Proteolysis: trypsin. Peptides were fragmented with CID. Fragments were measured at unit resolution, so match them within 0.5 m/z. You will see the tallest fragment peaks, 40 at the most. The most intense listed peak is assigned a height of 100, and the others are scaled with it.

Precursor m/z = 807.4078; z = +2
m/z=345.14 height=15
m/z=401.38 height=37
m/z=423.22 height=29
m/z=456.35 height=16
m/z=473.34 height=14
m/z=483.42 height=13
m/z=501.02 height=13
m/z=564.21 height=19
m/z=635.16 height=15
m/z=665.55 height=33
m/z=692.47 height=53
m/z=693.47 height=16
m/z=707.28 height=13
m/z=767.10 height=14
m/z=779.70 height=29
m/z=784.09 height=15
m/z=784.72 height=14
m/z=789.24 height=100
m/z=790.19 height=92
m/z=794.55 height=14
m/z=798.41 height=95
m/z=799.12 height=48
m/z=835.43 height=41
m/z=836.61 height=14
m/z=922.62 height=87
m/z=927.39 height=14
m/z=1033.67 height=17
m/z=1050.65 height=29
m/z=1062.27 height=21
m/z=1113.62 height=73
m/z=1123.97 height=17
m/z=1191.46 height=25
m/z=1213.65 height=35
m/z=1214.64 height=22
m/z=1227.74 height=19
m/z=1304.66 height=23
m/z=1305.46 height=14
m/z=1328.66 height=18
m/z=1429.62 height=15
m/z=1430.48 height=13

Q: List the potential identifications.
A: PSTDYQSGLLELYK, 99%

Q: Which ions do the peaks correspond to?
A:
401.38  b4
423.22  y3
564.21  b5
665.55  y5
692.47  b6
693.47  b6 iso1
798.41  parent-H2O++
835.43  y7
836.61  y7 iso1
922.62  y8
1050.65  y9
1191.46  b11
1213.65  y10
1214.64  y10 iso1
1304.66  b12
1328.66  y11
1429.62  y12
1430.48  y12 iso1

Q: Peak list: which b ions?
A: b4, b5, b6, b11 and b12.

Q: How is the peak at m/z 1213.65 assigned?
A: Assignment for m/z 1213.65: y10, i.e. the last 10 residues (YQSGLLELYK), charge 1+.

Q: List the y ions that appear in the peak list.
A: y3, y5, y7, y8, y9, y10, y11 and y12.